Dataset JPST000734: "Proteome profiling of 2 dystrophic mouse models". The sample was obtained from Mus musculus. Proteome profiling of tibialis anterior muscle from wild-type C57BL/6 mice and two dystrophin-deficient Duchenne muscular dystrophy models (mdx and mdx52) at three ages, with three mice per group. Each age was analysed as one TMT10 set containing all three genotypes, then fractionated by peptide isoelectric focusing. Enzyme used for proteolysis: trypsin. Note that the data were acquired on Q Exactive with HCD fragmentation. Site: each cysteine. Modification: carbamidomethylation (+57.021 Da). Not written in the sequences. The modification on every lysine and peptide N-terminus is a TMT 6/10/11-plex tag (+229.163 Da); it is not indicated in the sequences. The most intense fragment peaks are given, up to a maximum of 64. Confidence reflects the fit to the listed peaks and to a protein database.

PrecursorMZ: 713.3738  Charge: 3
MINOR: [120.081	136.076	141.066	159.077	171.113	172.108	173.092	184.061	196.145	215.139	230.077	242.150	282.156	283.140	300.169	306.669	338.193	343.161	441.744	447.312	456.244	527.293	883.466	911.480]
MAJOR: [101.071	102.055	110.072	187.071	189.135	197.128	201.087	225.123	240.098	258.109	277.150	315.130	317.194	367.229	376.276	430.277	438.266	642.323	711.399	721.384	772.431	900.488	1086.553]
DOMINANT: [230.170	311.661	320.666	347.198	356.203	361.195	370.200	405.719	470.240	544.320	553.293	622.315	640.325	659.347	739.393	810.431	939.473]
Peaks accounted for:
- 189.135: y1
- 317.194: y2
- 430.277: y3
- 544.320: y4
- 659.347: y5
- 772.431: y6
- 900.488: y7
- 1086.553: y9
- 367.229: b1
- 438.266: b2
- 553.293: b3
- 277.150: b3 2+
- 640.325: b4
- 320.666: b4 2+
- 739.393: b5
- 370.200: b5 2+
- 810.431: b6
- 405.719: b6 2+
- 939.473: b7
- 470.240: b7 2+
- 172.108: y1-NH3
- 300.169: y2-NH3
- 527.293: y4-NH3
- 642.323: y5-NH3
- 883.466: y7-NH3
- 441.744: y7-H2O 2+
- 622.315: b4-H2O
- 311.661: b4-H2O 2+
- 721.384: b5-H2O
- 361.195: b5-H2O 2+
- 711.399: a5
- 911.480: a7
- 159.077: int AD-CO
- 171.113: int VA
- 173.092: int AE-CO
- 187.071: int AD
- 201.087: int AE
- 230.077: int DN
- 240.098: int EQ-H2O
- 242.150: int QI
- 258.109: int EQ
- 315.130: int GEQ
- 343.161: int IDN
- 456.244: int IDNL
- 101.071: Imm-Q
- 102.055: Imm-E
- 110.072: Imm-H
- 230.170: whole tag
Peptide matches: {"HADSVAELGEQIDNLQR(me)": "90%"}
PTMs: methylation on R17
Chemical formula: C87[13C]4H149N26[15N]O32
Calculated mass: 2137.0966 Da
Precursor error: +1.4 ppm
Intensity explained: 85%
Bond coverage: 15 of 16
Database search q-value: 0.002
Neutral mass: 2137.100 Da